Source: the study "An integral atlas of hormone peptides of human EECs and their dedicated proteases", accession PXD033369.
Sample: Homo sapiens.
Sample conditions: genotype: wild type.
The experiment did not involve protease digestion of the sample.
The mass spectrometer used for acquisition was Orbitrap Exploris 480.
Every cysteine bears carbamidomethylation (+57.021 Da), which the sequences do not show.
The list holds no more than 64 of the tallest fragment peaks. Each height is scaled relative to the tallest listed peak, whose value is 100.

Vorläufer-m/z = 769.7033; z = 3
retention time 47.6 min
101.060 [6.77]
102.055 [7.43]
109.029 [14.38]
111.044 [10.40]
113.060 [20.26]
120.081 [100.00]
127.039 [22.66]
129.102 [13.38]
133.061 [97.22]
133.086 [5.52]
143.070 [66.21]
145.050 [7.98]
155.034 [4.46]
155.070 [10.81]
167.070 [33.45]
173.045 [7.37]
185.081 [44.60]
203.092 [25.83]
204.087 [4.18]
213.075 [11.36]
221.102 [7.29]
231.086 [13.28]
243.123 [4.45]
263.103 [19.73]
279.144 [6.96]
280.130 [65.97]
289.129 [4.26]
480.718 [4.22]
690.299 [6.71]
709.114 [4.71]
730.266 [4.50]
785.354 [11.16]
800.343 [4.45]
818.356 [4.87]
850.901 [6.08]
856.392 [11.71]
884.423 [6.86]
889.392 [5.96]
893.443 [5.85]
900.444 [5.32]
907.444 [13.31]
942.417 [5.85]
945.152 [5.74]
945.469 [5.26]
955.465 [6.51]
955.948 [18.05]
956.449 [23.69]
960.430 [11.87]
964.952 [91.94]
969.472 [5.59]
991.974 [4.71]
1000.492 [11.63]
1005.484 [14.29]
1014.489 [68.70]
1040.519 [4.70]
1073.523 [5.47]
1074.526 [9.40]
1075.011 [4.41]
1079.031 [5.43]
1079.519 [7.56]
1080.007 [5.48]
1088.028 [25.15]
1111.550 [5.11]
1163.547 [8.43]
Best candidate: ESETDKQAALAGNDRNIDVFN
Est. probability: 0.99
PTMs: none
Calculated mass: 2306.0775 Da
Precursor error: +4.6 ppm
Protein match: Golgi membrane protein 1 (GOLM1, Q8NBJ4)
Peak labels: 133.061 y(1); 280.130 y(2); 1163.547 y(10); 690.299 b(6); 818.356 b(7); 889.392 b(8); 960.430 b(9); 480.718 b(9)^2+; 1073.523 b(10); 850.901 b(16)^2+; 907.444 b(17)^2+; 964.952 b(18)^2+; 1014.489 b(19)^2+; 1088.028 b(20)^2+; 263.103 y(2)-NH3; 800.343 b(7)-H2O; 942.417 b(9)-H2O; 785.354 b(15)-NH3^2+; 955.948 b(18)-H2O^2+; 956.449 b(18)-NH3^2+; 1005.484 b(19)-H2O^2+; 1079.031 b(20)-H2O^2+; 1079.519 b(20)-NH3^2+; 102.055 a(1); 120.081 Imm-F